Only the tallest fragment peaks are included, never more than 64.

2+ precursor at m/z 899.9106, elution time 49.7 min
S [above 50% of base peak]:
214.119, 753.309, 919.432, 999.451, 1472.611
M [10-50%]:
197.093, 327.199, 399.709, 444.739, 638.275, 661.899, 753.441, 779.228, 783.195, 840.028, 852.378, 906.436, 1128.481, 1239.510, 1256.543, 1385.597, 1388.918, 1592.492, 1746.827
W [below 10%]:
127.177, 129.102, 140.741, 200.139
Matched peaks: {"y1-H2O": 129.102, "b2-NH3": 197.093, "b2": 214.119, "b3": 327.199, "y5": 638.275, "y6": 753.309, "y7": 852.378, "y8": 999.451, "y9": 1128.481, "y10-NH3": 1239.510, "y10": 1256.543, "y11": 1385.597, "y12": 1472.611}
Match: VNISEQEFVDC[Carbamidomethyl]TTEK (very high, 99%)
Formula: C75H119N19O30S | Monoisotopic mass: 1797.8091 Da | Precursor error: -1.4 ppm | Intensity explained: 63% | Bonds covered: 9 of 14 | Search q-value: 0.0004 | Protein's organism: Paramecium tetraurelia

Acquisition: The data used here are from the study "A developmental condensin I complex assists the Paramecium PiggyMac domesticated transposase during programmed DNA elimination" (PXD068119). The specimen is from Paramecium tetraurelia. Digestion enzyme: trypsin. Acquired on timsTOF Pro 2.